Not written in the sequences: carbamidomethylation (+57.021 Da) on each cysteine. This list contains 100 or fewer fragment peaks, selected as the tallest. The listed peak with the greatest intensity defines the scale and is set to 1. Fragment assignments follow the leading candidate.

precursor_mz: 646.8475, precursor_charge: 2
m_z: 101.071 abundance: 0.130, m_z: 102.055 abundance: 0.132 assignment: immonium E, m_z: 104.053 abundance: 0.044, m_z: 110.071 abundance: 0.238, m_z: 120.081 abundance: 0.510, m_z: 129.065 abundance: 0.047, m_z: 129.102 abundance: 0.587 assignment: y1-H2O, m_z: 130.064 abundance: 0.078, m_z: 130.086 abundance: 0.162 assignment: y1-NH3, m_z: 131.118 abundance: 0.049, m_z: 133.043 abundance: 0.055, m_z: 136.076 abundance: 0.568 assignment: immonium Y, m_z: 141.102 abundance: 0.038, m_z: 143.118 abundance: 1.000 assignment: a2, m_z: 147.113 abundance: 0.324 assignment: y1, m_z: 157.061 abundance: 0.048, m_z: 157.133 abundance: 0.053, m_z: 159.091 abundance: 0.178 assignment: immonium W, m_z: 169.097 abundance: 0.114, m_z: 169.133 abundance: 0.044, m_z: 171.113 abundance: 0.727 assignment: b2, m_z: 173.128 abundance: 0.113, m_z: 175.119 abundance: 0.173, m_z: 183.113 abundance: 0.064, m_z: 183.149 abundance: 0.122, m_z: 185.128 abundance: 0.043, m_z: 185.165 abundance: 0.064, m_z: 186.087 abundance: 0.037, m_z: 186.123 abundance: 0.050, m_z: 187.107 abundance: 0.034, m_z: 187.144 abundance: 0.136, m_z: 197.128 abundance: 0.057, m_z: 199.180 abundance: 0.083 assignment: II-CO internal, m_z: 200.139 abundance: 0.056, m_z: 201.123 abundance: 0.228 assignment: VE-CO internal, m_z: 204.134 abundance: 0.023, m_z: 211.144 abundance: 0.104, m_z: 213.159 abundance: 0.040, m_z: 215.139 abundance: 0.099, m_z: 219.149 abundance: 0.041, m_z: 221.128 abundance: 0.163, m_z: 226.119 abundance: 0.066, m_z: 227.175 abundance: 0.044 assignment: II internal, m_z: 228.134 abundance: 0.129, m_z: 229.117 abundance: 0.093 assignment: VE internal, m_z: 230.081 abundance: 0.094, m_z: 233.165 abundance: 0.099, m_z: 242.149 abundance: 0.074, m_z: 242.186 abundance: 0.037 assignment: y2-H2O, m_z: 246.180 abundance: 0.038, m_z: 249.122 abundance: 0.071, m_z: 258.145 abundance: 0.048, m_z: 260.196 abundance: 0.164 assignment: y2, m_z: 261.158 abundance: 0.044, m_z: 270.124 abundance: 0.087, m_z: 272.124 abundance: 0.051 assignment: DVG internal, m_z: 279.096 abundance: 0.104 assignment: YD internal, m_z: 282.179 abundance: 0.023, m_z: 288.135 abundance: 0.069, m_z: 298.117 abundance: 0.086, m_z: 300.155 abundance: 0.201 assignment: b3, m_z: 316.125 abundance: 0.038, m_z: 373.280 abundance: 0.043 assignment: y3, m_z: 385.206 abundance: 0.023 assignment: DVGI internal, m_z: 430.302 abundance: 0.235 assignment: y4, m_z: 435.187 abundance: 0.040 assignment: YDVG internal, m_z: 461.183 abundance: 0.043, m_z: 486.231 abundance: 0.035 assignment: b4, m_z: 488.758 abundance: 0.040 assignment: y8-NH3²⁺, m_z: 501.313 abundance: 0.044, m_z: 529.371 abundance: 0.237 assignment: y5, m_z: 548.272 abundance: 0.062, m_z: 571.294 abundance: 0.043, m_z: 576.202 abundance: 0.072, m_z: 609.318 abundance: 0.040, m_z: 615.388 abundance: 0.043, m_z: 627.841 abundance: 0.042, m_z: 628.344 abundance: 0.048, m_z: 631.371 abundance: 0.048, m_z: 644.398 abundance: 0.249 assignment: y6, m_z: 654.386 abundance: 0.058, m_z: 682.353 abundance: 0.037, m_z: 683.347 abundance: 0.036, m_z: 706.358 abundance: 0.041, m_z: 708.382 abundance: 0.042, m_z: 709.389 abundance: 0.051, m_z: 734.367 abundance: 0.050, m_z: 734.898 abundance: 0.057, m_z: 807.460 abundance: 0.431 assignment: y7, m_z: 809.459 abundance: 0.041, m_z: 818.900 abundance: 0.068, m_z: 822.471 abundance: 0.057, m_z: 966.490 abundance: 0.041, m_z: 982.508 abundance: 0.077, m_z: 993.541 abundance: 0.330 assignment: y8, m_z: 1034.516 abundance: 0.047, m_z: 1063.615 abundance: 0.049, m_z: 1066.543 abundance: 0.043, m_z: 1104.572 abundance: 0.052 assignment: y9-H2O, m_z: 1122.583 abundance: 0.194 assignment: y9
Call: AVEWYDVGIIK (99%)
Modifications: none
Chemical formula: C62H93N13O17
Monoisotopic mass: 1291.6812 Da
Precursor mass error: -0.6 ppm
Matched intensity: 56%
Backbone bonds with an ion: 9 of 10

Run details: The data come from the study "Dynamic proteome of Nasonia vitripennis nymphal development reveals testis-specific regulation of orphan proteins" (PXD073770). Species of origin: Nasonia vitripennis. Digestion protease: trypsin. Spectra were acquired on Q Exactive HF.